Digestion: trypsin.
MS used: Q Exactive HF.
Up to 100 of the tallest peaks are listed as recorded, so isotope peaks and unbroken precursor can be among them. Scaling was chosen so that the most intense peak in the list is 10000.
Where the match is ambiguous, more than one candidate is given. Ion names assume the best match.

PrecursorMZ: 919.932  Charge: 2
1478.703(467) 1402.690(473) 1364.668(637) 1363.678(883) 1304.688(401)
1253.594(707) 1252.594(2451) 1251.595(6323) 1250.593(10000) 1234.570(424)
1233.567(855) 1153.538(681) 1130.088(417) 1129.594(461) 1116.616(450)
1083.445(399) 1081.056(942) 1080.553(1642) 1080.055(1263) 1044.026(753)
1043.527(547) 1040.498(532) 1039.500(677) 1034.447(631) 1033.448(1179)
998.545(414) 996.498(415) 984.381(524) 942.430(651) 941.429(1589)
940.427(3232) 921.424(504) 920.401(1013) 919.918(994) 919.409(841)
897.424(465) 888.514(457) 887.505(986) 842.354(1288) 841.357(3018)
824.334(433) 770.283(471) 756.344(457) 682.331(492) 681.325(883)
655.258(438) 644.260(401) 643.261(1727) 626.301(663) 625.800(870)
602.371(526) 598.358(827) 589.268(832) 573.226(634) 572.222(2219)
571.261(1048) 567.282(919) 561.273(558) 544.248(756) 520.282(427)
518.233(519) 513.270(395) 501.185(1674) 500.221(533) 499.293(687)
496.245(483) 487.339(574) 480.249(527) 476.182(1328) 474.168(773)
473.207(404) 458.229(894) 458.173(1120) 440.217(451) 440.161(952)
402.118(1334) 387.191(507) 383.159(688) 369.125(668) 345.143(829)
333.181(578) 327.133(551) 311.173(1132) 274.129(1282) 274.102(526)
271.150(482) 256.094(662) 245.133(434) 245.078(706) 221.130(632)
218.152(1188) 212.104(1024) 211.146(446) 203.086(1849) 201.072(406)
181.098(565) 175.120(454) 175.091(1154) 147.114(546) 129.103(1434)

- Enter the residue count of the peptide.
  17 residues long.

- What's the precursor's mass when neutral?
  Result 1837.849 Da; calc: (m/z − 1.00728) × 2.

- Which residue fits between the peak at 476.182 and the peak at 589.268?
  Spacing 113.086 -> leucine or isoleucine (L/I), residue mass 113.084.

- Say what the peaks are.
  147.114 (y1+ +K) | 218.152 (y2+ +A) | 333.181 (y3+ +D) | 480.249 (y4+ +F) | 567.282 (y5+ +S) | 681.325 (y6+ +N) | 841.357 (y7+ +C(+57.02)) | 940.427 (y8+ +V) | 1039.500 (y9+ +V) | 1153.538 (y10+ +N) | 1250.593 (y11+ +P) | 625.800 (y11++) | 1363.678 (y12+ +L) | 1478.703 (y13+ +D) | 203.086 (b2+ +MA) | 476.182 (b5+ +ASD) | 589.268 (b6+ +L) | 129.103 (y1-H2O+) | 824.334 (y7-NH3+) | 1233.567 (y11-NH3+) | 458.173 (b5-H2O+) | 571.261 (b6-H2O+) | 175.091 (a2+) | 561.273 (a6+) | 211.146 (int(LP)) | 212.104 (int(PN)) | 311.173 (int(PNV)) | 345.143 (int(AASD)) | 387.191 (int(ASDL)) | 440.217 (int(DLPN)) | 626.301 (y11++ isotope) | 682.331 (y6+ isotope) | 842.354 (y7+ isotope) | 941.429 (y8+ isotope) | 942.430 (y8+ 2nd isotope) | 1040.498 (y9+ isotope) | 1234.570 (y11-NH3+ isotope) | 1251.595 (y11+ isotope) | 1252.594 (y11+ 2nd isotope) | 1253.594 (y11+ 3rd isotope)

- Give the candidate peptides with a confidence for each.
  MAASDLPNVVC(+57.02)NSFDAK
Assignment confidence: 99%

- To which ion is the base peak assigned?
  At m/z 1250.593 the ion is y11+, which denotes the last 11 residues (PNVVCNSFDAK), charge 1+.

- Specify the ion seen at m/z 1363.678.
  m/z 1363.678 represents y12+, namely the last 12 residues (LPNVVCNSFDAK), charge 1+.

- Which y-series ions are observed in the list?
  y1, y2, y3, y4, y5, y6, y7, y8, y9, y10, y11, y12 and y13.